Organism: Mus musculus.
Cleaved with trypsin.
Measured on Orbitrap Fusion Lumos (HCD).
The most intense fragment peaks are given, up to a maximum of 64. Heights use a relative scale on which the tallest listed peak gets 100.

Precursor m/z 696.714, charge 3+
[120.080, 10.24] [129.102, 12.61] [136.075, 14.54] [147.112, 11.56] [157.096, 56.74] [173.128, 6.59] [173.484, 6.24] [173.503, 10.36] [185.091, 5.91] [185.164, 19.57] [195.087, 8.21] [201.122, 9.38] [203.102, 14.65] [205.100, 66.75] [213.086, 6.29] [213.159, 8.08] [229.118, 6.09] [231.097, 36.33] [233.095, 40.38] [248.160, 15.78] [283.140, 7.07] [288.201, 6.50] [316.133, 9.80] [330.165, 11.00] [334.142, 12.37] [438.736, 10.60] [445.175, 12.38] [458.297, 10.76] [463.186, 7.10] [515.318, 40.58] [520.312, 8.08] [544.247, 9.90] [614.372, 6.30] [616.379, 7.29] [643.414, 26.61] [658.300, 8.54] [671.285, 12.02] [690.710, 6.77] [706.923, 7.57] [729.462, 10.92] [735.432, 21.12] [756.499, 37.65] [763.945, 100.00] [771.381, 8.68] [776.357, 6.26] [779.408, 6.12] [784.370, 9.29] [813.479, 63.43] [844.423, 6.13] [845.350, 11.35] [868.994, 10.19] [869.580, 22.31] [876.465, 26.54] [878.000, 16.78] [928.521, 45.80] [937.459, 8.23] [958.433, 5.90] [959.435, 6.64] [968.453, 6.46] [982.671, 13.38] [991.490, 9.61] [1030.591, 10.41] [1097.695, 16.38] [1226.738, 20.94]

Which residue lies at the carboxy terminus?
Lysine, K.

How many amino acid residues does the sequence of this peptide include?
20 residues.

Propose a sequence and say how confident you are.
TMTEVGGSVEDLILKGPITK (confidence 0.99)

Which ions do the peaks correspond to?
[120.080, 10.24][?] [129.102, 12.61][y1-H2O] [136.075, 14.54][?] [147.112, 11.56][y1] [157.096, 56.74][internal VG] [173.128, 6.59][?] [173.484, 6.24][?] [173.503, 10.36][?] [185.091, 5.91][?] [185.164, 19.57][?] [195.087, 8.21][?] [201.122, 9.38][internal EV-CO] [203.102, 14.65][internal TE-CO] [205.100, 66.75][a2] [213.086, 6.29][internal TE-H2O] [213.159, 8.08][?] [229.118, 6.09][internal EV] [231.097, 36.33][internal TE] [233.095, 40.38][b2] [248.160, 15.78][y2] [283.140, 7.07][?] [288.201, 6.50][?] [316.133, 9.80][b3-H2O] [330.165, 11.00][internal TEV] [334.142, 12.37][b3] [438.736, 10.60][?] [445.175, 12.38][b4-H2O] [458.297, 10.76][y4] [463.186, 7.10][b4] [515.318, 40.58][y5] [520.312, 8.08][?] [544.247, 9.90][b5-H2O] [614.372, 6.30][?] [616.379, 7.29][?] [643.414, 26.61][y6] [658.300, 8.54][?] [671.285, 12.02][?] [690.710, 6.77][precursor-H2O 3+] [706.923, 7.57][y13 2+] [729.462, 10.92][?] [735.432, 21.12][y14 2+] [756.499, 37.65][y7] [763.945, 100.00][y15 2+] [771.381, 8.68][?] [776.357, 6.26][?] [779.408, 6.12][?] [784.370, 9.29][?] [813.479, 63.43][y16 2+] [844.423, 6.13][?] [845.350, 11.35][?] [868.994, 10.19][y17-H2O 2+] [869.580, 22.31][y8] [876.465, 26.54][?] [878.000, 16.78][y17 2+] [928.521, 45.80][y18 2+] [937.459, 8.23][?] [958.433, 5.90][?] [959.435, 6.64][?] [968.453, 6.46][?] [982.671, 13.38][y9] [991.490, 9.61][?] [1030.591, 10.41][?] [1097.695, 16.38][y10] [1226.738, 20.94][y11]

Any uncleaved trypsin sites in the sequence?
After K15; 1 in total.

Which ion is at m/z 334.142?
The peak at m/z 334.142 comes from b3, that is, the first 3 residues (TMT), charge 1+.

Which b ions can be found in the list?
b2, b3 and b4.